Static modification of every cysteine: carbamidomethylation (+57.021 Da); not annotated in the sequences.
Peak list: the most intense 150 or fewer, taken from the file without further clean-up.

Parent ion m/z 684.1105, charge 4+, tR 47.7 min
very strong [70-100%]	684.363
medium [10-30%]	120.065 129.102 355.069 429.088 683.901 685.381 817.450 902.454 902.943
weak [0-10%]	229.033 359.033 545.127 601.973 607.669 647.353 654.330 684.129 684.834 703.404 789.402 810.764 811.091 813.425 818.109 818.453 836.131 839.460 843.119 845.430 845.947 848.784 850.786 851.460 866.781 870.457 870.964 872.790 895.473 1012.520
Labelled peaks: 120.065 y1, 703.404 y7, 817.450 y8, 845.430 b15++, 902.454 b16++, 601.973 b16+++, 810.764 b22+++, 811.091 b22+++ isotope, 818.453 y8 isotope
Peptide call: KCQRAGITVRM(ox)VTGDNINTARAIAT
Conf.: very likely, 90%
Modifications: oxidation on M11
Formula: C111H197N39O37S2
Calculated mass: 2732.4174 Da
Error: -1.6 ppm
Backbone bonds with an ion: 6 of 24
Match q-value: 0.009
Order taken from the database: K1-D15, T19-A22, I23-A24

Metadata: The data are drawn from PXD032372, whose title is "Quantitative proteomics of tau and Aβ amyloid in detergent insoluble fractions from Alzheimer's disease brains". The sample derives from Homo sapiens. The sample: material: frontal cortex; clinical group: Alzheimer's disease. Digestion: Lys-N. The peptide ions were fragmented by HCD; the mass spectrometer was Orbitrap Eclipse.